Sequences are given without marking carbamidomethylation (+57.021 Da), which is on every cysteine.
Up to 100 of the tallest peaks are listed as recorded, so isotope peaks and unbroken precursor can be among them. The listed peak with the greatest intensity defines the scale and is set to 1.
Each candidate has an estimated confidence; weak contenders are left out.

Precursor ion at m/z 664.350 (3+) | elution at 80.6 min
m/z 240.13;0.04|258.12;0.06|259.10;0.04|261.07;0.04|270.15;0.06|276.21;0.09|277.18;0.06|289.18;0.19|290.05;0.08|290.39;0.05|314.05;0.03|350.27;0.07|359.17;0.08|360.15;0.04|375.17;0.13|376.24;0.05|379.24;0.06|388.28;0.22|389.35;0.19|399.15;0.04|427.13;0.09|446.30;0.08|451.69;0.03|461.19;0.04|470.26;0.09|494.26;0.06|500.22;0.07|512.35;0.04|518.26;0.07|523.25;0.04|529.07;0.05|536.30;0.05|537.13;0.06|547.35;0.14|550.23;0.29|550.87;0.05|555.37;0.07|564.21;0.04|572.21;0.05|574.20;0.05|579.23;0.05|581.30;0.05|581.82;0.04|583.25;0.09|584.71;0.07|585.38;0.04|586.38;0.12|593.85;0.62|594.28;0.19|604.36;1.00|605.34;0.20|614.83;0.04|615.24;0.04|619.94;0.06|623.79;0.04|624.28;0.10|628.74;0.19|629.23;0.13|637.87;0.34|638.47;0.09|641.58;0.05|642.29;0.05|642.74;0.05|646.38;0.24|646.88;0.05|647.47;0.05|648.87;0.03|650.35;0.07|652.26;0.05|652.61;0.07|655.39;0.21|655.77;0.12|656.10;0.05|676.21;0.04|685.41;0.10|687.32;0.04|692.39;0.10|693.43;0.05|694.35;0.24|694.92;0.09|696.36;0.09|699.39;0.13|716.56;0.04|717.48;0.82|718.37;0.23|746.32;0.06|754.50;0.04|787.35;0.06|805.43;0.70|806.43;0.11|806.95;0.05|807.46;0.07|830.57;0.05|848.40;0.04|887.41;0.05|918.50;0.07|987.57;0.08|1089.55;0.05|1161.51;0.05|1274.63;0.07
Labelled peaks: {"375.17": "y3", "446.30": "y4", "547.35": "y5", "604.36": "y6", "717.48": "y7", "830.57": "y8", "1089.55": "y11", "593.85": "y12 2+", "650.35": "y13 2+", "806.95": "y16 2+", "379.24": "b3", "692.39": "b6", "805.43": "b7", "1161.51": "b11", "1274.63": "b12", "637.87": "b12 2+", "694.35": "b13 2+", "586.38": "y6-H2O", "699.39": "y7-H2O", "685.41": "b13-H2O 2+", "605.34": "y6 isotope", "693.43": "b6 isotope", "718.37": "y7 isotope", "806.43": "b7 isotope"}
Proposed peptide: YSKPSELPN(+0.98)GSIIGTASLR (prob. 75%) / something unlisted (prob. 25%)

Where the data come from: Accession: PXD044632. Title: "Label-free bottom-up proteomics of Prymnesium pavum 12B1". The sample derives from Prymnesium parvum. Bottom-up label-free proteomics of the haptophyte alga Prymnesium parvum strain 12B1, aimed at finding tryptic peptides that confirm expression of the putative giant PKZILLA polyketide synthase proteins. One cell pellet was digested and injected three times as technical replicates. Recorded for this sample: strain: 12B1; material: lyophilized cell pellet; extract: tryptic peptides (urea/SDS lysate). Protein cleavage by trypsin. Mass spectrometer: Orbitrap Fusion. Fragmentation method: CID. Fragment tolerance: 0.5 m/z.